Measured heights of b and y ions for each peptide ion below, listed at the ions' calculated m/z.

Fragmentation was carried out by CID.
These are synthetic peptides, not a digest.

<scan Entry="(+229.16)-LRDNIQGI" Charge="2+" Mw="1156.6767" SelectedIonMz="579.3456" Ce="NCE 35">
<ions>
  <pt mz="189.123" intensity="0.010" assignment="y2"/>
  <pt mz="317.182" intensity="0.080" assignment="y3"/>
  <pt mz="343.254" intensity="0.030" assignment="b1"/>
  <pt mz="364.716" intensity="0.150" assignment="b4++"/>
  <pt mz="421.258" intensity="0.100" assignment="b5++"/>
  <pt mz="430.266" intensity="0.090" assignment="y4"/>
  <pt mz="485.288" intensity="1.000" assignment="b6++"/>
  <pt mz="499.355" intensity="0.080" assignment="b2"/>
  <pt mz="513.798" intensity="0.560" assignment="b7++"/>
  <pt mz="544.309" intensity="0.070" assignment="y5"/>
  <pt mz="614.382" intensity="0.450" assignment="b3"/>
  <pt mz="728.425" intensity="0.030" assignment="b4"/>
  <pt mz="815.437" intensity="0.040" assignment="y7"/>
  <pt mz="841.509" intensity="0.120" assignment="b5"/>
  <pt mz="969.568" intensity="0.080" assignment="b6"/>
  <pt mz="1026.589" intensity="0.030" assignment="b7"/>
</ions>
</scan>

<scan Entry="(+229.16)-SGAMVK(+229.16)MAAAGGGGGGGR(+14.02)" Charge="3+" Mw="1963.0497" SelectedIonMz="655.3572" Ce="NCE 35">
<ions>
  <pt mz="189.135" intensity="0.020" assignment="y1"/>
  <pt mz="246.156" intensity="0.010" assignment="y2"/>
  <pt mz="303.178" intensity="0.020" assignment="y3"/>
  <pt mz="317.202" intensity="0.050" assignment="b1"/>
  <pt mz="330.165" intensity="0.010" assignment="y9++"/>
  <pt mz="360.199" intensity="0.020" assignment="y4"/>
  <pt mz="365.683" intensity="0.020" assignment="y10++"/>
  <pt mz="374.224" intensity="0.040" assignment="b2"/>
  <pt mz="401.202" intensity="0.010" assignment="y11++"/>
  <pt mz="417.220" intensity="0.060" assignment="y5"/>
  <pt mz="445.261" intensity="0.100" assignment="b3"/>
  <pt mz="474.242" intensity="0.100" assignment="y6"/>
  <pt mz="516.817" intensity="0.540" assignment="b6++"/>
  <pt mz="531.263" intensity="0.110" assignment="y7"/>
  <pt mz="576.301" intensity="0.170" assignment="b4"/>
  <pt mz="582.338" intensity="0.720" assignment="b7++"/>
  <pt mz="588.285" intensity="0.520" assignment="y8"/>
  <pt mz="617.856" intensity="1.000" assignment="b8++"/>
  <pt mz="645.351" intensity="0.210" assignment="y13++"/>
  <pt mz="653.375" intensity="0.030" assignment="b9++"/>
  <pt mz="659.322" intensity="0.240" assignment="y9"/>
  <pt mz="675.370" intensity="0.170" assignment="b5"/>
  <pt mz="688.893" intensity="0.550" assignment="b10++"/>
  <pt mz="694.885" intensity="0.150" assignment="y14++"/>
  <pt mz="717.404" intensity="0.200" assignment="b11++"/>
  <pt mz="730.359" intensity="0.380" assignment="y10"/>
  <pt mz="745.915" intensity="0.160" assignment="b12++"/>
  <pt mz="760.405" intensity="0.150" assignment="y15++"/>
  <pt mz="774.426" intensity="0.100" assignment="b13++"/>
  <pt mz="795.924" intensity="0.100" assignment="y16++"/>
  <pt mz="801.396" intensity="0.290" assignment="y11"/>
  <pt mz="802.936" intensity="0.150" assignment="b14++"/>
  <pt mz="824.435" intensity="0.260" assignment="y17++"/>
  <pt mz="831.447" intensity="0.140" assignment="b15++"/>
  <pt mz="859.958" intensity="0.200" assignment="b16++"/>
  <pt mz="888.469" intensity="0.290" assignment="b17++"/>
  <pt mz="932.437" intensity="0.210" assignment="y12"/>
  <pt mz="1032.628" intensity="0.020" assignment="b6"/>
  <pt mz="1234.705" intensity="0.010" assignment="b8"/>
  <pt mz="1289.695" intensity="0.020" assignment="y13"/>
</ions>
</scan>